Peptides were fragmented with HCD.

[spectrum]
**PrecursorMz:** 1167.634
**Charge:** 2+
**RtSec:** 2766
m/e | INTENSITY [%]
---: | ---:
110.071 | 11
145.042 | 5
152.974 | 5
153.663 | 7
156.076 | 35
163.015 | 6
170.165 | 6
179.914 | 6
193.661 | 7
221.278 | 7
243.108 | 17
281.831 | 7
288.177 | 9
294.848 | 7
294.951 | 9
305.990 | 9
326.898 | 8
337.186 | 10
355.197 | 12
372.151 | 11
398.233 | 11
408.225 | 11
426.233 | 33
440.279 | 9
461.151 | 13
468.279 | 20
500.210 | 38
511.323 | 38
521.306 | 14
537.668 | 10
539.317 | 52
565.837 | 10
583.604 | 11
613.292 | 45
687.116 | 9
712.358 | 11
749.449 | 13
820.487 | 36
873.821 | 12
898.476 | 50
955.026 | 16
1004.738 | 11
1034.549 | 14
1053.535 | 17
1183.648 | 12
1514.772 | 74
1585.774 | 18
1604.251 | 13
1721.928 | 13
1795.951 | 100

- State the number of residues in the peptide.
  Residues: 25.

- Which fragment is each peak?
  156.076 = y1 +H; 243.108 = y2 +S; 372.151 = y3 +E; 500.210 = y5 +GA; 613.292 = y6 +L; 712.358 = y7 +V; 1053.535 = y12; 1514.772 = y16; 1795.951 = y19 +PLA; 898.476 = y19^2; 955.026 = y20^2 +L; 355.197 = b4; 426.233 = b5 +A; 539.317 = b6 +L; 749.449 = b8 +PL; 820.487 = b9 +A; 337.186 = b4-H2O; 408.225 = b5-H2O; 521.306 = b6-H2O; 511.323 = a6; 468.279 = int(PVSAL); 110.071 = immonium H

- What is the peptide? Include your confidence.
  APVSALPLAPNHLGGGAVVLGAESH (0.99)

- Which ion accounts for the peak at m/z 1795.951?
  m/z 1795.951 is y19: the last 19 residues (PLAPNHLGGGAVVLGAESH), charge 1+.

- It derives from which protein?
  Syntaxin-5 (STX5, Q13190), residues 214 to 238.

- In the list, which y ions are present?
  y1, y2, y3, y5, y6, y7, y12, y16, y19 and y20.